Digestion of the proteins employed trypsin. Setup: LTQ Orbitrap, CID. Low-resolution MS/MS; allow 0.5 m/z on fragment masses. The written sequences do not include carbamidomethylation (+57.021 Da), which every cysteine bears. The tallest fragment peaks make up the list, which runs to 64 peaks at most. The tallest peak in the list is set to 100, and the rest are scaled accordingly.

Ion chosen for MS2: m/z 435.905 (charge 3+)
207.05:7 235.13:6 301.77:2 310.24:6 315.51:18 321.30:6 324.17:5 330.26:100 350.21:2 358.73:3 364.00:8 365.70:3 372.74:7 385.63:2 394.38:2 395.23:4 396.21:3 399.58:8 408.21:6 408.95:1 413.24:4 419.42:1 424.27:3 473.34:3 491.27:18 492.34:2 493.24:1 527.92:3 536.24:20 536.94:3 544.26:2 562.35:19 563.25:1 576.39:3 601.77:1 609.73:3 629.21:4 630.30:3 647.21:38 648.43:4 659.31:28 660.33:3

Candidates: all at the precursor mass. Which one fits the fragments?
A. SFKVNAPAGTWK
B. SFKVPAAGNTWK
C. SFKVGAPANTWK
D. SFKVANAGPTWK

Which one? A, SFKVNAPAGTWK. The b and y ions that match come to 13 for A, 5 for B, 6 for C and 7 for D.

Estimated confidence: almost certain
Ions assigned: {"y4": 491.27, "y5 +A": 562.35, "y6 +P": 659.31, "y6^2": 330.26, "y7^2 +A": 365.70, "y10^2 +KVN": 536.24, "b2 +SF": 235.13, "b5 +KVN": 576.39, "b6 +A": 647.21, "b6^2": 324.17, "b7^2 +P": 372.74, "b8^2 +A": 408.21, "b6-18^2 or b6-17^2": 315.51, "y4 M+1": 492.34, "y5 M+1": 563.25, "y6 M+1": 660.33}